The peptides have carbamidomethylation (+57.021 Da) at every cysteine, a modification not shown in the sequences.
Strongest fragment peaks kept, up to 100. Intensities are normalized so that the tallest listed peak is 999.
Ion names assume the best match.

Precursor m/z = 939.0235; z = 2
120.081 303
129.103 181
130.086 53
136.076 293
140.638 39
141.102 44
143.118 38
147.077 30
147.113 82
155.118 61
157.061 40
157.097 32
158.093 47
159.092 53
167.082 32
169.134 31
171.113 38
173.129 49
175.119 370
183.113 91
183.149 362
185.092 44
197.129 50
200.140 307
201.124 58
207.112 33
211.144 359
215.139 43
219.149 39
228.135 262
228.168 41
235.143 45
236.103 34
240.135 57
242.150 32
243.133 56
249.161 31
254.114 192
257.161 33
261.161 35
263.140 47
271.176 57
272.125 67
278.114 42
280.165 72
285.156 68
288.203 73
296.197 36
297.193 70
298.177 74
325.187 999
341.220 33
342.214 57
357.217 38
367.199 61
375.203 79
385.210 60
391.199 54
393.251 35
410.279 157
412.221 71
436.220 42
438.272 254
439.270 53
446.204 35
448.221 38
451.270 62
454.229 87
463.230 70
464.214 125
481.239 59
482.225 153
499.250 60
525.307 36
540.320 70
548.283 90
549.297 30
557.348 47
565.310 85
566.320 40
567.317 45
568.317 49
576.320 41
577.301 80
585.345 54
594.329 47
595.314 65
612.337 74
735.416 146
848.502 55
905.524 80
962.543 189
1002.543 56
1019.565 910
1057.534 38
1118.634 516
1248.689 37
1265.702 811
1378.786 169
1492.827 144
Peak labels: 175.119 y1 +R; 288.203 y2 +I; 451.270 y3 +Y; 565.310 y4 +N; 735.416 y6 +GI; 848.502 y7 +L; 905.524 y8 +G; 962.543 y9 +G; 1019.565 y10 +G; 1118.634 y11 +V; 1265.702 y12 +F; 1378.786 y13 +I; 1492.827 y14 +N; 272.125 b3 +SSP; 385.210 b4 +L; 499.250 b5 +N; 612.337 b6 +I; 158.093 y1-NH3; 271.176 y2-NH3; 548.283 y4-NH3; 1002.543 y10-NH3; 1248.689 y12-NH3; 157.061 b2-H2O; 254.114 b3-H2O; 367.199 b4-H2O; 481.239 b5-H2O; 482.225 b5-NH3; 594.329 b6-H2O; 595.314 b6-NH3; 147.077 a2; 357.217 a4; 129.103 VG-CO internal; 143.118 GL-CO internal; 157.097 VG internal; 167.082 SP-H2O internal; 171.113 GL internal; 183.149 PL-CO internal; 185.092 SP internal; 200.140 LN-CO internal; 211.144 PL internal; 228.135 LN internal; 261.161 IF internal; 278.114 NY internal; 280.165 SPL-H2O internal; 285.156 GIN internal; 298.177 SPL internal; 325.187 PLN internal; 341.220 LNI internal; 375.203 NIF internal; 391.199 INY internal; 412.221 SPLN internal; 438.272 PLNI internal; 448.221 GINY internal; 585.345 PLNIF internal; 120.081 F immonium; 136.076 Y immonium
Interpretation: SSPLNIFVGGGLGINYIR, almost certain, 99%
Modifications: none | Monoisotopic mass: 1876.0207 Da | Precursor mass error: +6.3 ppm | Share of listed intensity explained: 79% | Bonds covered: 14 of 17 | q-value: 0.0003 | Species: Treponema denticola | Observed mass: 1876.032 Da | Order not fixed by the main ion series: S1-P3, G13-I14

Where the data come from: Taxonomy: Treponema denticola ATCC 35405. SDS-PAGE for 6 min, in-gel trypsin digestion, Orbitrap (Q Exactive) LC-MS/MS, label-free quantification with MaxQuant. The sample: strain: ATCC 35405. The digesting enzyme was trypsin. Recorded with HCD fragmentation (instrument: Q Exactive).